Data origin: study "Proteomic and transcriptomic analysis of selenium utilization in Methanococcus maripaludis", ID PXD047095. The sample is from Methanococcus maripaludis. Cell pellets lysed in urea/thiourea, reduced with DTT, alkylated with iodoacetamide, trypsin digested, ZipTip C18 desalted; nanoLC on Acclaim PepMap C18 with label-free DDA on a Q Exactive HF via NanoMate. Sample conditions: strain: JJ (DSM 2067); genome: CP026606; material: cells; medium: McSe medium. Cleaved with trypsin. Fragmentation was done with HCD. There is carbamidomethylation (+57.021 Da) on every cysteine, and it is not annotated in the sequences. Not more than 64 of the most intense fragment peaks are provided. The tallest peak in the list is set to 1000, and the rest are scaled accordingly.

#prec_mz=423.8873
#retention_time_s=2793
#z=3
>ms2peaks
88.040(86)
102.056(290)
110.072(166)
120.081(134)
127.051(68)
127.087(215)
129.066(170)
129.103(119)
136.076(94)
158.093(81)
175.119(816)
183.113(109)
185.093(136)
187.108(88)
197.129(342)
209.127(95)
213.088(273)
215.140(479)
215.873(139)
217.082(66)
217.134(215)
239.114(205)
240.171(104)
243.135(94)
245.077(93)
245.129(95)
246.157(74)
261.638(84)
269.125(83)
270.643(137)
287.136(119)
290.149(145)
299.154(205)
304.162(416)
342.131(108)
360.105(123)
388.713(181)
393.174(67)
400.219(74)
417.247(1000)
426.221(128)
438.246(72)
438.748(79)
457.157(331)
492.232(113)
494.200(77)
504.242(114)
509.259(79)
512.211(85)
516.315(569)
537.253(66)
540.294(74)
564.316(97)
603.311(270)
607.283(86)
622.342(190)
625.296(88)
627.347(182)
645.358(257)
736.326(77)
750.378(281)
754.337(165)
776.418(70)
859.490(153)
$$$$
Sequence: GDTHTIEVLER 0.99
Modified residues: none
Molecular formula: C53H88N16O20
Error: +3.1 ppm
Explained intensity: 54%
Measured neutral mass: 1268.640 Da
Order taken from the database: G1-H4
Peak identities: D immonium at 88.040 | E immonium at 102.056 | H immonium at 110.072 | y1-17 at 158.093 | y1 at 175.119 | internal TI-18 at 197.129 | y3^2 at 209.127 | internal TI at 215.140 | internal DT at 217.082 | internal TH at 239.114 | internal IE at 243.135 | y2-17 at 287.136 | y2 at 304.162 | y3-17 at 400.219 | y3 at 417.247 | b5-18 at 494.200 | b5 at 512.211 | y4 at 516.315 | y9-18^2 at 540.294 | b6-18 at 607.283 | b6 at 625.296 | y5-18 at 627.347 | y5 at 645.358 | b7-18 at 736.326 | b7 at 754.337 | y7 at 859.490